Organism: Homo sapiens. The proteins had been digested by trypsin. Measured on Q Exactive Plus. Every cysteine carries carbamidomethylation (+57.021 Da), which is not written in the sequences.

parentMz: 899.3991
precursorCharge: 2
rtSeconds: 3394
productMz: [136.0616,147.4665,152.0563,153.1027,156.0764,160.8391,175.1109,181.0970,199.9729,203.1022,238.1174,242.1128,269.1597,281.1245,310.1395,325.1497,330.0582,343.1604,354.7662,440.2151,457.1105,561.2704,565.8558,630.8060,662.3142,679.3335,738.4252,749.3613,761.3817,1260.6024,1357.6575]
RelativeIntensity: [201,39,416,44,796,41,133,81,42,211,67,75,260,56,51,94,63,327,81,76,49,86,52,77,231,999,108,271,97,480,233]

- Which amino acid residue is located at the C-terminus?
  H = histidine.

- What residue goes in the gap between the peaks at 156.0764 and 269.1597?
  The distance between the peaks is 113.0833, which fits the residue mass of leucine or isoleucine (L/I), 113.0841.

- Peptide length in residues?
  The peptide is 16 residues long.

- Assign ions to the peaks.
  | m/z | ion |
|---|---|
| 156.0764 | y1 +H |
| 269.1597 | y2 +L |
| 561.2704 | y4 +YE |
| 662.3142 | y5 +T |
| 761.3817 | y6 +V |
| 1260.6024 | y11 |
| 630.8060 | y11²⁺ |
| 1357.6575 | y12 +P |
| 679.3335 | y12²⁺ |
| 203.1022 | b2 +TT |
| 749.3613 | y14-H3PO4²⁺ |
| 242.1128 | b3-H2O |
| 343.1604 | b4-H3PO4 |
| 440.2151 | b5-H3PO4 |
| 310.1395 | PPD internal |

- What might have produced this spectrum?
  TTGT[+79.9663]PPDSSLVTYELH
Estimated probability: 0.98
Not ruled out: none

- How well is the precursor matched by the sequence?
  The computed m/z is 899.4008; the error is therefore -1.9 ppm.

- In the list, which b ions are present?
  b2.

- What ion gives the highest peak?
  The m/z 679.3335 peak is y12²⁺, meaning the last 12 residues (PPDSSLVTYELH), charge 2+.

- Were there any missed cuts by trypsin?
  None were missed.